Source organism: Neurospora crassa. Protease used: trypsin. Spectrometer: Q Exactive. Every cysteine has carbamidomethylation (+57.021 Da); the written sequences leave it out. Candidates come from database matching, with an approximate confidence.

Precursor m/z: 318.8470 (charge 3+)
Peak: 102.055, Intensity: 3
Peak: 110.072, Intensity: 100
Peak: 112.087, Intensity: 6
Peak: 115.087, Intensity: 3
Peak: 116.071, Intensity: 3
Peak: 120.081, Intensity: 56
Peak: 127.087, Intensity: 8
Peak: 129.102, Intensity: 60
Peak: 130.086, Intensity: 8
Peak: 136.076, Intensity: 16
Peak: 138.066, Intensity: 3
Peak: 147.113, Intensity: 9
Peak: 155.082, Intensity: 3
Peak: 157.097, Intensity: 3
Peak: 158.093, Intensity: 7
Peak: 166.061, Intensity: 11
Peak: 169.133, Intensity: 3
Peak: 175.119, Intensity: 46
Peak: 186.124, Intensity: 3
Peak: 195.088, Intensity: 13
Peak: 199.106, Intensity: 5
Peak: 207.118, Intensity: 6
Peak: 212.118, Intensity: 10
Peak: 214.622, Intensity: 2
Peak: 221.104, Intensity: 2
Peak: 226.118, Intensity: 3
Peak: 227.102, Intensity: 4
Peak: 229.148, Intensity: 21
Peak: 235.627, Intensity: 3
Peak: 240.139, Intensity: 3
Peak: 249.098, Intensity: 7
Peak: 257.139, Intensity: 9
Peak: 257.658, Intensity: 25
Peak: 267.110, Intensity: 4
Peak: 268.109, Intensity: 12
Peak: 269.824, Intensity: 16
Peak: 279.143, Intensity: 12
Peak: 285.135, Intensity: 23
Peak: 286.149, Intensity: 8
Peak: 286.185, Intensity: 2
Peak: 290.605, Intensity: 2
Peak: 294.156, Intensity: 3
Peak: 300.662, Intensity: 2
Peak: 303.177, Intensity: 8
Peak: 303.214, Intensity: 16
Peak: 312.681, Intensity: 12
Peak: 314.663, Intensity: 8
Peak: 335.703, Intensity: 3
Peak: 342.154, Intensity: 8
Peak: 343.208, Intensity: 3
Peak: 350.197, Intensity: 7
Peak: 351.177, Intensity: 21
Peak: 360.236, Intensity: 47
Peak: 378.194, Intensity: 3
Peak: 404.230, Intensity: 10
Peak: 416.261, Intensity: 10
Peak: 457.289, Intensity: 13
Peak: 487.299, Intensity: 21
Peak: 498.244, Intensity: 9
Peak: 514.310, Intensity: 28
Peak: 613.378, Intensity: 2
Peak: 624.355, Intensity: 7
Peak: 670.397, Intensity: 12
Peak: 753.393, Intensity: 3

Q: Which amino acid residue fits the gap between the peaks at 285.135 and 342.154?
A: Gap 57.019: glycine (G), residue mass 57.021.

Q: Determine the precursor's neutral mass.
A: The value is 953.519 Da, the product of (m/z − 1.00728) and 3.

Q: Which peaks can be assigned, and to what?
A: {"175.119": "y1", "303.214": "y2", "360.236": "y3", "457.289": "y4", "229.148": "y4^2+", "514.310": "y5", "257.658": "y5^2+", "613.378": "y6", "670.397": "y7", "335.703": "y7^2+", "404.230": "y8^2+", "269.824": "y8^3+", "285.135": "b2", "342.154": "b3", "498.244": "b5", "158.093": "y1-NH3", "286.185": "y2-NH3", "343.208": "y3-NH3", "257.139": "a2", "127.087": "internal GP-CO", "129.102": "internal GV-CO", "155.082": "internal GP", "157.097": "internal GV", "186.124": "internal GK", "195.088": "internal HG", "294.156": "internal HGV", "351.177": "internal HGVG", "110.072": "immonium H", "112.087": "immonium R-NH3", "120.081": "immonium F"}

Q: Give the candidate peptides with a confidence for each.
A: FHGVGPGKR - 99%